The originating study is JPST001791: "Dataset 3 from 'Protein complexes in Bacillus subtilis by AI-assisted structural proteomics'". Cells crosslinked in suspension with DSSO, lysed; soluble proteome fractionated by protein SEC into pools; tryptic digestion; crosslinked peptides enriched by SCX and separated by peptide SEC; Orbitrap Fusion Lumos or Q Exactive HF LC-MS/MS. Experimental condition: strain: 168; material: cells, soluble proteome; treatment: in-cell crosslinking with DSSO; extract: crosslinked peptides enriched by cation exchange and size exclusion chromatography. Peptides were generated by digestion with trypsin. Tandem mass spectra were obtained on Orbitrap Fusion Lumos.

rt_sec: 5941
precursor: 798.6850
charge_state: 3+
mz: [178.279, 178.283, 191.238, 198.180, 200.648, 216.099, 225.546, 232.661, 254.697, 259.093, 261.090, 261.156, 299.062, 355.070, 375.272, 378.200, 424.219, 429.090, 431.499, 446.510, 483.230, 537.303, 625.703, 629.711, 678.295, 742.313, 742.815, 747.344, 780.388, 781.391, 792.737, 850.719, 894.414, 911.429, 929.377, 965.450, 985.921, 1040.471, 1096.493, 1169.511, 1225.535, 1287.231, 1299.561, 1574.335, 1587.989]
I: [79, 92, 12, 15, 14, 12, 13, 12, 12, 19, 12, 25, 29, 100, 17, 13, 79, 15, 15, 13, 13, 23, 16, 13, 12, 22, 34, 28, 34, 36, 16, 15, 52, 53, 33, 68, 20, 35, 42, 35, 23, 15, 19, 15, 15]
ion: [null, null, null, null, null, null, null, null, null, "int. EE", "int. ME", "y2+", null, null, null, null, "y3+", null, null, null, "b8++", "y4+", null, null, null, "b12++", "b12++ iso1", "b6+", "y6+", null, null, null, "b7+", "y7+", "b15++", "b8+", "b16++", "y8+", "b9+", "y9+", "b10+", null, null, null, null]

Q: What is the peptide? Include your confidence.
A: DAFHYLFAMEEEMNEIYNK (0.99)

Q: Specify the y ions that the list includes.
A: y2, y3, y4, y6, y7, y8 and y9.

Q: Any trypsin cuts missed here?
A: There are none.